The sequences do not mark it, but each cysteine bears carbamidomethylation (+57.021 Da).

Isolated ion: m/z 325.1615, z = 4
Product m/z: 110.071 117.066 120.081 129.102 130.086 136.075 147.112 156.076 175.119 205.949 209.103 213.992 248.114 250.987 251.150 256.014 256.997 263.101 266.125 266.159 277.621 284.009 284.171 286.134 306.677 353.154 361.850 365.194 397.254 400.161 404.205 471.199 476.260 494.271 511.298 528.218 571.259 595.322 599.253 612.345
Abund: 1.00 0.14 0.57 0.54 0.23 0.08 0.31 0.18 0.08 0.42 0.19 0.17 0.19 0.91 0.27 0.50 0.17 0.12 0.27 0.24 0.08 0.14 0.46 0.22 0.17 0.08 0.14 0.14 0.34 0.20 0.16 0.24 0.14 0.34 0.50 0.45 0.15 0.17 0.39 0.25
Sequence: SGAHFDATNLHK
Match confidence: 0.99
PTMs: none | Elemental formula: C56H84N18O18 | Cleavages seen: 7 of 11 | Source protein: Protein fem-1 homolog C (FEM1C, Q96JP0) | Species: Homo sapiens | Measured neutral mass: 1296.617 Da | Stretches of unproven order: G2-H4, F5-A7
Labelled peaks: {"110.071": "imm(H)", "117.066": "a2", "120.081": "imm(F)", "129.102": "y1-H2O", "130.086": "y1-NH3", "147.112": "y1", "209.103": "int(AH)", "251.150": "int(LH)", "263.101": "int(FD)", "266.125": "int(GAH)", "266.159": "y2-H2O", "284.171": "y2", "306.677": "y5^2", "353.154": "b4", "365.194": "int(NLH)", "397.254": "y3", "400.161": "int(HFD)", "404.205": "y11^3", "471.199": "int(AHFD)", "494.271": "y4-NH3", "511.298": "y4", "595.322": "y5-NH3", "612.345": "y5"}

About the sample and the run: Species: Homo sapiens. Enzyme used for proteolysis: trypsin. How were the ions fragmented? By HCD.